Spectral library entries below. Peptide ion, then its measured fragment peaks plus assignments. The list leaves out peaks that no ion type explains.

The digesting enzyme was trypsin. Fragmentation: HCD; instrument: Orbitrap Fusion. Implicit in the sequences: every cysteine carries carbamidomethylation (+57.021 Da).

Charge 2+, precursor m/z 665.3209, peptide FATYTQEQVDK
- (120.081 1.00) imm(F)
- (129.102 0.21) y1-18
- (136.076 0.36) imm(Y)
- (155.081 0.13) internal AT-18
- (173.092 0.11) internal AT
- (191.118 0.70) a2
- (219.113 0.70) b2
- (237.123 0.51) internal TY-28
- (262.140 0.25) y2
- (265.118 0.16) internal TY
- (302.149 0.13) b3-18
- (320.160 0.27) b3
- (361.208 0.11) y3
- (489.267 0.14) y4
- (547.261 0.35) y9-18^2
- (582.779 0.17) y10-18^2
- (618.310 0.14) y5
- (656.311 0.11) parent-18^2
- (729.339 0.12) y6-17
- (746.365 0.22) y6
- (847.413 0.72) y7
- (1010.483 0.36) y8
- (1111.530 0.52) y9
- (1182.564 0.12) y10
P(correct): 99%

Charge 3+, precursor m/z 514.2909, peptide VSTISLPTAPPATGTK
- (159.113 0.16) a2
- (181.097 0.14) internal PT-18
- (187.108 0.14) b2
- (187.144 0.13) internal TI-28
- (199.108 0.06) internal PT
- (201.123 0.11) internal IS
- (215.139 0.07) internal TI
- (266.150 0.06) internal APP
- (270.145 0.13) b3-18
- (284.160 0.14) internal STI-18
- (287.663 0.07) y6^2
- (302.171 0.09) internal STI
- (336.189 0.51) y7^2
- (406.230 0.08) y4
- (461.753 0.05) y10-18^2
- (470.260 0.05) b5-18
- (470.758 0.13) y10^2
- (477.267 0.05) y5
- (574.319 0.49) y6
- (583.344 0.08) b6-18
- (653.362 0.07) y7-18
- (671.372 1.00) y7
- (742.408 0.18) y8
- (843.456 0.11) y9
- (922.498 0.21) y10-18
- (940.508 0.15) y10
P(correct): 99%

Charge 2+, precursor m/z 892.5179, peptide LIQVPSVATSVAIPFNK
- (120.081 0.06) imm(F)
- (129.102 0.08) y1-18
- (147.113 0.05) y1
- (185.091 0.05) internal PS
- (199.181 0.22) a2
- (200.139 0.15) internal QV-28
- (227.175 0.20) b2
- (228.134 0.12) internal QV
- (242.150 0.06) internal IQ
- (261.156 0.04) y2
- (341.218 0.05) internal IQV
- (355.197 0.05) internal PSVA
- (355.234 1.00) b3
- (426.308 0.06) a4
- (454.302 0.15) b4
- (456.246 0.05) internal PSVAT
- (488.251 0.04) y4-17
- (505.277 0.64) y4
- (618.361 0.06) y5
- (665.872 0.06) y13^2
- (689.398 0.10) y6
- (770.430 0.04) y15-18^2
- (976.537 0.06) y9
- (1047.584 0.07) y10
- (1330.736 0.64) y13
P(correct): 99%

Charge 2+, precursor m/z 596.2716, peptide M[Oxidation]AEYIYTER
- (136.076 0.29) imm(Y)
- (155.081 0.19) b2-64
- (175.119 0.43) y1
- (191.085 0.65) a2
- (219.080 0.73) b2
- (284.124 0.30) b3-64
- (348.122 0.62) b3
- (405.209 0.22) y3
- (511.187 0.19) b4
- (568.272 0.81) y4
- (681.356 0.70) y5
- (844.420 1.00) y6
- (973.462 0.68) y7
- (1044.495 0.29) y8
P(correct): 99%